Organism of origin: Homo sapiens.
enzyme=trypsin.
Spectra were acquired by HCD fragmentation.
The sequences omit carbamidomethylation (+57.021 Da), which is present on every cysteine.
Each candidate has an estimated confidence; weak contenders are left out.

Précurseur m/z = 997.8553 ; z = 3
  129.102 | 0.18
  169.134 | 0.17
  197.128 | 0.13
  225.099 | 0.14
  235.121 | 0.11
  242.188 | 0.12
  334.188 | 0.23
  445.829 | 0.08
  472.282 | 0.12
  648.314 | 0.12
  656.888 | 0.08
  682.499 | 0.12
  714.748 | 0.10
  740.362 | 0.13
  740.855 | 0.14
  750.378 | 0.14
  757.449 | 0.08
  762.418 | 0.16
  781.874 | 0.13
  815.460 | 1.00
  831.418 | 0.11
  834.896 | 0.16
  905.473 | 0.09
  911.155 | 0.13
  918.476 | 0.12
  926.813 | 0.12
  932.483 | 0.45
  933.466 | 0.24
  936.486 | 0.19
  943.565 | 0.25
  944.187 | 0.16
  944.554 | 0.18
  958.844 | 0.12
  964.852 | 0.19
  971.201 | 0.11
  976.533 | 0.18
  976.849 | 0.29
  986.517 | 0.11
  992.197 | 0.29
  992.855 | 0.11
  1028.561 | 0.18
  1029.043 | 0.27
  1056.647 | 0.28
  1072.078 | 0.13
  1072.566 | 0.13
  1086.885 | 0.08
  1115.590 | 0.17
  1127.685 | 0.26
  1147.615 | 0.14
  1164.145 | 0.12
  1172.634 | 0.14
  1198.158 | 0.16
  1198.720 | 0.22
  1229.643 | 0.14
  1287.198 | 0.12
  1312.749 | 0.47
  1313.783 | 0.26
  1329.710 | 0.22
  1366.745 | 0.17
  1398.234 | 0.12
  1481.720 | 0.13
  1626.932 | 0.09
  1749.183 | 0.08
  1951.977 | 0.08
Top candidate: VPHSLDLSSPNM[Oxidation]ANTVNAALKPLETLSR
Estimated probability: 99%
Competing matches: -
Formula: C128H215N37O43S; Calculated monoisotopic mass: 2990.5495 Da; Precursor mass error: -1.8 ppm; Bonds covered: 14 of 27; Protein: E3 ubiquitin-protein ligase HUWE1 (HUWE1, Q7Z6Z7); Residues: 2228-2255; Taxon: Homo sapiens; Measured neutral mass: 2990.544 Da
Interpreted peaks:
815.460 → y7
1312.749 → y12
992.197 → p-NH3+++
1056.647 → y9
1127.685 → y10
943.565 → y8
334.188 → b3
1329.710 → y25++
1198.720 → y11
936.486 → b9
976.533 → p-CH4SO+++
1028.561 → y19++
169.134 → a2
1115.590 → y21++
762.418 → b7
225.099 → internal-HS
1229.643 → y23++
740.362 → b14++
781.874 → b15-H2O++
197.128 → b2
1072.078 → y20++
472.282 → y8++
918.476 → b9-H2O
242.188 → internal-LK
1398.234 → y26++
235.121 → internal-PH
831.418 → b16-H2O++
1626.932 → y15
656.888 → y12++